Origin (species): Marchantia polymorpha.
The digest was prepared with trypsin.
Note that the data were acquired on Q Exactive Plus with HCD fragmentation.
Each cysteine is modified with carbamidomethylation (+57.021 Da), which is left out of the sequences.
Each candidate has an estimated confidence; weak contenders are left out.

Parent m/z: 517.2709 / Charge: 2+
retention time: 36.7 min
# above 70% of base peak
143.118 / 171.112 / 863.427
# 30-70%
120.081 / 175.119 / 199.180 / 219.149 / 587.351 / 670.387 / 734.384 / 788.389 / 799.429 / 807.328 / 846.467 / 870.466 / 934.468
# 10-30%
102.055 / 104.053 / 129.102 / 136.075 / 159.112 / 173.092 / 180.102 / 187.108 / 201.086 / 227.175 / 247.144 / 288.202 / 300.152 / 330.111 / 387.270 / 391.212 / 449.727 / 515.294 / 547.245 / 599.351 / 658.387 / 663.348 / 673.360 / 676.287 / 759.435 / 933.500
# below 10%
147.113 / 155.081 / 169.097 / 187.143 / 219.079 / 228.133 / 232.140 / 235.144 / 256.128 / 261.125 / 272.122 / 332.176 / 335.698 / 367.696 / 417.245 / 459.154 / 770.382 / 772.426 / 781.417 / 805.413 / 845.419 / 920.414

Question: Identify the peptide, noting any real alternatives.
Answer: VAEAM[Oxidation]EVLR
Reliability: 99%
Other candidates: none

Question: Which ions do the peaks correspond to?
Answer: 175.119 y1 | 288.202 y2 | 387.270 y3 | 663.348 y5 | 332.176 y5^2 | 734.384 y6 | 367.696 y6^2 | 863.427 y7 | 934.468 y8 | 171.112 b2 | 300.152 b3 | 599.351 y5-64 | 670.387 y6-64 | 335.698 y6-64^2 | 799.429 y7-64 | 845.419 y7-18 | 870.466 y8-64 | 143.118 a2 | 272.122 internal-AEA | 102.055 Imm-E | 104.053 Imm-M
Apparently also in the isolation window: TSSTLEQLR, charge 2, m/z 517.78; its peaks: 658.387 y5 | 759.435 y6 | 846.467 y7 | 933.500 y8